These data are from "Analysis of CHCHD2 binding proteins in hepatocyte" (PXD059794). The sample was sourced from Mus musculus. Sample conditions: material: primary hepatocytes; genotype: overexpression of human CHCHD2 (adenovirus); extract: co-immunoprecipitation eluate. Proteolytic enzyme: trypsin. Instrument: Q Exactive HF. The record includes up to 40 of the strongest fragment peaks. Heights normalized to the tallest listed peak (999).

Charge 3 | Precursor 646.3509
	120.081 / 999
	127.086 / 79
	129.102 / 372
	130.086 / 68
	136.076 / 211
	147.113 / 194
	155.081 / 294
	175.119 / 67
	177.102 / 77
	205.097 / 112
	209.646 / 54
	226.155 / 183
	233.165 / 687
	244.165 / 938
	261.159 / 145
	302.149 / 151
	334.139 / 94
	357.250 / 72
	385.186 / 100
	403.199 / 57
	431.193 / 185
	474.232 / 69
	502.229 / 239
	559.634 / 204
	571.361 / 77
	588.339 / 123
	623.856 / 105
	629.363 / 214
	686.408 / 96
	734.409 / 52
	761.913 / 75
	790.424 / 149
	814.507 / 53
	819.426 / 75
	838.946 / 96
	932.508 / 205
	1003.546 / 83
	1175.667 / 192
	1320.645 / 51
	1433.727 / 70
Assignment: FLPGFEAPTYKDTLLPK
Confidence in the match: 99%
Modified residues: none | Precursor error: -1.9 ppm | Backbone bonds with an ion: 10 of 16 | From protein: 4-hydroxyphenylpyruvate dioxygenase (Hpd, P49429) | Residues: 156-172 | Species: Mus musculus | Measured neutral mass: 1936.031 Da | Order not shown by the fragments: F1-L2, F5-E6, P8-Y10, D12-L14
Fragment ions: 147.113 is y1 +K; 244.165 is y2 +P; 357.250 is y3 +L; 686.408 is y6 +DTL; 814.507 is y7 +K; 1175.667 is y10 +PTY; 588.339 is y10 2+; 623.856 is y11 2+ +A; 761.913 is y13 2+ +FE; 790.424 is y14 2+ +G; 838.946 is y15 2+ +P; 559.634 is y15 3+; 261.159 is b2 +FL; 129.102 is y1-H2O; 130.086 is y1-NH3; 226.155 is y2-H2O; 233.165 is a2; 127.086 is internal-PG-CO; 155.081 is internal-PG; 177.102 is internal-GF-CO; 205.097 is internal-GF; 302.149 is internal-PGF; 334.139 is internal-GFE; 431.193 is internal-PGFE; 502.229 is internal-PGFEA; 120.081 is immonium F; 136.076 is immonium Y